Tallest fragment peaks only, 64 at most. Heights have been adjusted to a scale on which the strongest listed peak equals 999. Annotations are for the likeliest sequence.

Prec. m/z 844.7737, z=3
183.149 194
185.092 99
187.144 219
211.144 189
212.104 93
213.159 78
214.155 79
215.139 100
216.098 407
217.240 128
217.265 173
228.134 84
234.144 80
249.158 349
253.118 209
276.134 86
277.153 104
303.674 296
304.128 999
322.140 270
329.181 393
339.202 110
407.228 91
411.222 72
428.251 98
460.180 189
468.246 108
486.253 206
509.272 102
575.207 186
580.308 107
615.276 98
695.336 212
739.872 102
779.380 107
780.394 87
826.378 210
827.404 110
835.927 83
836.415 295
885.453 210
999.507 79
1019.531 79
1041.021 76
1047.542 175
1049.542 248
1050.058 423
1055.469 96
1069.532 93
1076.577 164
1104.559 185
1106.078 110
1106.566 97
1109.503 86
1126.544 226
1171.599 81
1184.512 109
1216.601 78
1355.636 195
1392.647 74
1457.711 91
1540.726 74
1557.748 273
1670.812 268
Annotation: 253.118 y2 | 575.207 y5 | 1069.532 y10 | 1126.544 y11 | 1355.636 y13 | 1557.748 y15 | 779.380 y15++ | 1670.812 y16 | 835.927 y16++ | 885.453 y17++ | 1049.542 y20++ | 1106.078 y21++ | 322.140 b3 | 1076.577 b10 | 1109.503 y11-NH3 | 1540.726 y15-NH3 | 827.404 y16-NH3++ | 1041.021 y20-NH3++ | 304.128 b3-H2O | 212.104 internal-GPG | 329.181 internal-ITN | 428.251 internal-TNLV
Proposed sequence: GTYITNLVLTTTQGPGIKVDANSF, carrying a sodium ion in place of a proton (+21.982 Da) at an undetermined site, 40%
Observed mass: 2531.299 Da

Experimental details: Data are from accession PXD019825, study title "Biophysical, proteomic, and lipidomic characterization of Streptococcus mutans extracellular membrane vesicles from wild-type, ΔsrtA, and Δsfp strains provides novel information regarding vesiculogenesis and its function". The sample is from Streptococcus mutans serotype C. Experimental condition: material: cytoplasmic membrane; medium: Terleckyj defined medium; genotype: wild type. The peptides result from digestion with trypsin. Measurements were performed with Q Exactive HF as the instrument.